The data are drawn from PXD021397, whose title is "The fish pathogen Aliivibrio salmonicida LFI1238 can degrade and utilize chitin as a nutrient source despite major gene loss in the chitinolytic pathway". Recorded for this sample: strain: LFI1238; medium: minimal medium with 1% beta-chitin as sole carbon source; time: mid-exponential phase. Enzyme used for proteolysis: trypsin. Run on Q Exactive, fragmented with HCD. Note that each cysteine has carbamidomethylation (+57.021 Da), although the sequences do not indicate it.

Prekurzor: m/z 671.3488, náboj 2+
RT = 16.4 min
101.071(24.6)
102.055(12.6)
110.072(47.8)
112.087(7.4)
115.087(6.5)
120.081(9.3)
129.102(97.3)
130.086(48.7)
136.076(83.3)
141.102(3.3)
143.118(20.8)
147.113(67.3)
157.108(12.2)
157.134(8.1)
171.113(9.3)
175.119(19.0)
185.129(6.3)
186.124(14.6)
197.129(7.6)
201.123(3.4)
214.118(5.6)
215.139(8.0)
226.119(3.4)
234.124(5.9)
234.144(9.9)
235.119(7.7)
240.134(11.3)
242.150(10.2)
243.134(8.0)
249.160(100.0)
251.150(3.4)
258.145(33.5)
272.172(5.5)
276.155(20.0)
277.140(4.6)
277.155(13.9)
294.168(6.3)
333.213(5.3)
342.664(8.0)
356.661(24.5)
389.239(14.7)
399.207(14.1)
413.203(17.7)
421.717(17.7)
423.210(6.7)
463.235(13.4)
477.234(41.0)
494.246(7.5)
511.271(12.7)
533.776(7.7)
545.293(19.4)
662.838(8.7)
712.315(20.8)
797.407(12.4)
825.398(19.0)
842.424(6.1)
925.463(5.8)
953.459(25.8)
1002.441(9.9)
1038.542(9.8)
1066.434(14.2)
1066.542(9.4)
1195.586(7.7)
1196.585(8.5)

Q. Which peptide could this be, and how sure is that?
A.
1. RHEAW(+31.99)IQLEK, strong

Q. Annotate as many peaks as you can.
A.
101.071	imm. Q
102.055	imm. E
110.072	imm. H
112.087	imm. R-NH3
129.102	y1-H2O+
130.086	y1-NH3+
147.113	y1+
258.145	y2-H2O+
276.155	y2+
277.140	b2-NH3+
294.168	b2+
356.661	b5++
389.239	y3+
413.203	b6++
423.210	b3+
477.234	b7++
494.246	b4+
533.776	b8++
662.838	precursor-NH3++
712.315	b5+
797.407	a6+
825.398	b6+
925.463	a7+
953.459	b7+
1038.542	a8+
1066.542	b8+
1195.586	b9+
1196.585	b9+ iso1

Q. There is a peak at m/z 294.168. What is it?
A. m/z 294.168, ion b2+, the first 2 residues (RH), charge 1+.

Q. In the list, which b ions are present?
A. b2, b3, b4, b5, b6, b7, b8 and b9.

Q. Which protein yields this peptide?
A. 30S ribosomal protein S1 (rpsA, B6EIY0), residues 91 to 100.